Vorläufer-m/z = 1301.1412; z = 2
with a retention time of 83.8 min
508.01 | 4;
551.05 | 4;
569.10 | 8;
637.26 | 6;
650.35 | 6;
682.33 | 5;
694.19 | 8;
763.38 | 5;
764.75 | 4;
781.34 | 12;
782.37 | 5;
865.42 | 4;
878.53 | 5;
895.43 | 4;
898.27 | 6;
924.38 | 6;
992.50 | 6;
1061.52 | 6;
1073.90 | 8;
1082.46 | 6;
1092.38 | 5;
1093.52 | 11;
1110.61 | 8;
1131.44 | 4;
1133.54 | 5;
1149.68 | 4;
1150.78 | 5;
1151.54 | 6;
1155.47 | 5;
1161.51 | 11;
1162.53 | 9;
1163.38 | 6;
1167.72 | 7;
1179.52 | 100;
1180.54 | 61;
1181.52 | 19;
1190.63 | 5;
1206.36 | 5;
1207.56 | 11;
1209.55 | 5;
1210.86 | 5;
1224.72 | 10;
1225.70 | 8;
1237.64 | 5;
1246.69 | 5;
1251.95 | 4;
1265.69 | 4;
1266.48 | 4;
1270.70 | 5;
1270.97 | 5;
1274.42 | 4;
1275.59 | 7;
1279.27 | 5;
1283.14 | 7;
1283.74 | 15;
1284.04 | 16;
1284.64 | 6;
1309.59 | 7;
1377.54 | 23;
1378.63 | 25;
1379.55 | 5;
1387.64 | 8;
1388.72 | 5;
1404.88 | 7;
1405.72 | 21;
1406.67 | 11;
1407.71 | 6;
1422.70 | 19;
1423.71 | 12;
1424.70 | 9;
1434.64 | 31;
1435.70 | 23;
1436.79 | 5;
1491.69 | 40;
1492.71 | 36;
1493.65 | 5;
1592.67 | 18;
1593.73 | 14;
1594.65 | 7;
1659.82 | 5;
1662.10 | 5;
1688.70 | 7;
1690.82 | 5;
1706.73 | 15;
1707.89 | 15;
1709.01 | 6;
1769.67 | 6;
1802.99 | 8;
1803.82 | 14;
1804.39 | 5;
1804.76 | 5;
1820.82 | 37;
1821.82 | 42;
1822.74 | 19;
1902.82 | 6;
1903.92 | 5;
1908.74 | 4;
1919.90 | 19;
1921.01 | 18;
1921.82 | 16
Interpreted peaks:
682.33 → b7
694.19 → y6
763.38 → b8-H2O
781.34 → b8
782.37 → b8 isotope
878.53 → b9-NH3
895.43 → b9
924.38 → y8
992.50 → b10-NH3
1082.46 → y10
1093.52 → b11-NH3
1110.61 → b11
1149.68 → b12-H2O
1161.51 → y11-H2O
1167.72 → b12
1179.52 → y11
1180.54 → y11 isotope
1224.72 → b13
1225.70 → b13 isotope
1377.54 → y13
1378.63 → y13 isotope
1404.88 → b15-H2O
1405.72 → b15-NH3
1406.67 → b15-NH3 isotope
1422.70 → b15
1423.71 → b15 isotope
1434.64 → y14
1435.70 → y14 isotope
1491.69 → y15
1492.71 → y15 isotope
1592.67 → y16
1593.73 → y16 isotope
1659.82 → b18-H2O
1688.70 → y17-H2O
1706.73 → y17
1707.89 → y17 isotope
1803.82 → y18-NH3
1820.82 → y18
1821.82 → y18 isotope
1902.82 → y19-NH3
1903.92 → y19-NH3 isotope
1919.90 → y19
1921.01 → y19 isotope
Peptide: LGGLDILVNNTGGPTPGTTEEMTGEK
Confidence: 0.99
Chemical formula: C109H181N29O42S
Calculated mass: 2600.2640 Da
Bonds covered: 11 of 25
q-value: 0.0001
Precursor neutral mass: 2600.268 Da

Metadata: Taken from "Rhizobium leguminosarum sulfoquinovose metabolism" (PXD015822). This one is from Rhizobium cf. leguminosarum. Conditions of this sample: material: whole cell lysate; treatment: sulfoquinovose. Proteolysis: trypsin. The mass spectrometer used was LTQ Orbitrap Elite, with CID as the fragmentation method. Expect fragment mass errors of up to 0.5 m/z.